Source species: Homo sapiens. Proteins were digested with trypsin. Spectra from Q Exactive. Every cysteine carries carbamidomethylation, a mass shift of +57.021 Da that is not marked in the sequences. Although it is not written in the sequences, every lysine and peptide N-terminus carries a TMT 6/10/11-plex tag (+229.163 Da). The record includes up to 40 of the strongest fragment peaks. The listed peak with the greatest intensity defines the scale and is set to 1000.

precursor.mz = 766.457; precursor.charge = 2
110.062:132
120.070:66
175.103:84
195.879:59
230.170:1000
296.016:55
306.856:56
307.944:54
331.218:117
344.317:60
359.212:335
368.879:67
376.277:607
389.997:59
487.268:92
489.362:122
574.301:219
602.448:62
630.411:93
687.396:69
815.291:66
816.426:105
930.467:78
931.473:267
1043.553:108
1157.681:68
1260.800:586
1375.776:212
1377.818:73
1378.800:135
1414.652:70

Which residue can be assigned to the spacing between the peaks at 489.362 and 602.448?
Gap: 113.086 | Match: leucine or isoleucine (L/I) | Residue mass: 113.084

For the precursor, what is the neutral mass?
Take the m/z, subtract 1.00728, multiply what remains by 2, and you get 1530.899 Da.

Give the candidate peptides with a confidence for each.
EQSLENLIK
Match probability: 0.99

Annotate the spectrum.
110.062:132 n/a
120.070:66 n/a
175.103:84 n/a
195.879:59 n/a
230.170:1000 cleaved tag
296.016:55 n/a
306.856:56 n/a
307.944:54 n/a
331.218:117 a1
344.317:60 n/a
359.212:335 b1
368.879:67 n/a
376.277:607 y1
389.997:59 n/a
487.268:92 b2
489.362:122 y2
574.301:219 b3
602.448:62 y3
630.411:93 n/a
687.396:69 b4
815.291:66 n/a
816.426:105 b5
930.467:78 b6
931.473:267 n/a
1043.553:108 b7
1157.681:68 n/a
1260.800:586 n/a
1375.776:212 n/a
1377.818:73 n/a
1378.800:135 n/a
1414.652:70 n/a

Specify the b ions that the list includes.
b1, b2, b3, b4, b5, b6 and b7.